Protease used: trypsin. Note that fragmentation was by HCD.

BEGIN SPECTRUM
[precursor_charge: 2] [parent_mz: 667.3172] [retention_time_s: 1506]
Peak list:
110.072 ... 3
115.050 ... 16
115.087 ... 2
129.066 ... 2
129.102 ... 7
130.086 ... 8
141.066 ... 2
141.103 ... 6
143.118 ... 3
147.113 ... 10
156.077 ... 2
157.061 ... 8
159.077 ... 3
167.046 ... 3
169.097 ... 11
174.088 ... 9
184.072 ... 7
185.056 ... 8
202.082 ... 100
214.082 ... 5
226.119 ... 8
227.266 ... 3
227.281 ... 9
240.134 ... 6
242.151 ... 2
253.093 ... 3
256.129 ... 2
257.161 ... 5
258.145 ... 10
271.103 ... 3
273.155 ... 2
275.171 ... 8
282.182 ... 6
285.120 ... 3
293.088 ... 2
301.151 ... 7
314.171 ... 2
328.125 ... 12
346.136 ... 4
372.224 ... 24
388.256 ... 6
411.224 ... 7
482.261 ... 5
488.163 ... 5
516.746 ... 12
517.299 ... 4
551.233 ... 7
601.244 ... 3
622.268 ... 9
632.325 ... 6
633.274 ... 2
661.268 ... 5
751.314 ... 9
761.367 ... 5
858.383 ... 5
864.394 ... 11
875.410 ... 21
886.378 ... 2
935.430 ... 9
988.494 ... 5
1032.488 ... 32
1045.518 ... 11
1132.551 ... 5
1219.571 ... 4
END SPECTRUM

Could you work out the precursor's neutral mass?
Neutral mass: 1332.620 Da; formula: (m/z − 1.00728) × 2.

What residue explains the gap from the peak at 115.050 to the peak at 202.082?
Measured gap 87.032 versus residue mass 87.032: a match to serine (S).

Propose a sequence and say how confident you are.
(carb)-ASSGLNEDEIQK
Reliability: highly likely
Competing matches: none in contention

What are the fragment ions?
115.050 = b1 | 129.102 = y1-H2O | 130.086 = y1-NH3 | 147.113 = y1 | 174.088 = a2 | 184.072 = b2-H2O | 202.082 = b2 | 242.151 = int IQ | 257.161 = y2-H2O | 258.145 = y2-NH3 | 271.103 = b3-H2O | 275.171 = y2 | 328.125 = b4-H2O | 346.136 = b4 | 388.256 = y3 | 488.163 = int NEDE | 517.299 = y4 | 632.325 = y5 | 761.367 = y6 | 858.383 = y7-NH3 | 875.410 = y7 | 988.494 = y8 | 1045.518 = y9 | 1132.551 = y10 | 1219.571 = y11

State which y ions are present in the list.
y1, y2, y3, y4, y5, y6, y7, y8, y9, y10 and y11.